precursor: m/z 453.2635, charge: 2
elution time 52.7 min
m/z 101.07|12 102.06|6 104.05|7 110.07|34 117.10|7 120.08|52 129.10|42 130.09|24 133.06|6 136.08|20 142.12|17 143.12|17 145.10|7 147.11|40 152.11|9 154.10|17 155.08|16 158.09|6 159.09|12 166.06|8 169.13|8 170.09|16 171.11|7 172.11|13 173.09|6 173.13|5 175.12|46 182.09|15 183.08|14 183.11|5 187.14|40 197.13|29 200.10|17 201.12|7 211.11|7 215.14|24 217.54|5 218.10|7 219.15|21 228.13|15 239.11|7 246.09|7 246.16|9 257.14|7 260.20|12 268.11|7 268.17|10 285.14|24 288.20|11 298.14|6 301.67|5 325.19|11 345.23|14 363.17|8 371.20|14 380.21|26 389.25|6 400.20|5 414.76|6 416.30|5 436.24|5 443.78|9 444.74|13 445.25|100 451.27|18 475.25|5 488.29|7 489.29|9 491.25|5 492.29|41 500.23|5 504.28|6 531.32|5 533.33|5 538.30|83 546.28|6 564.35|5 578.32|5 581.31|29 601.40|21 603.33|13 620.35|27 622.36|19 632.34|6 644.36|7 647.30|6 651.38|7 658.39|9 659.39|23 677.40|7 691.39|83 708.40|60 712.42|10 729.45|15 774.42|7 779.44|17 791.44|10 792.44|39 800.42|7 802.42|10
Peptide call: LTAQFVAR [near certain]
Calculated monoisotopic mass: 904.5131 Da; Precursor error: -0.7 ppm; Bond coverage: 7 of 7; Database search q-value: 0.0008; Residues whose order the peaks leave open: none
Annotated peaks:
immonium Q 101.07
immonium F 120.08
y1-NH3 158.09
y1 175.12
a2 187.14
b2-H2O 197.13
b2 215.14
y2 246.16
b3-H2O 268.17
y3 345.23
y4 492.29
y5-NH3 603.33
y5 620.35
y6 691.39
y7 792.44

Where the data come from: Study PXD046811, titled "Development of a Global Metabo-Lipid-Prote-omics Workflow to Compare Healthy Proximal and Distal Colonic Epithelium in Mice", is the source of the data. The sample comes from Mus musculus. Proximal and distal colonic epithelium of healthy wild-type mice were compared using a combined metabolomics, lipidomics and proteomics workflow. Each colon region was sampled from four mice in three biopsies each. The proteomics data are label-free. Protein digestion was performed with trypsin. Precursors were fragmented using HCD; instrument: Q Exactive HF-X.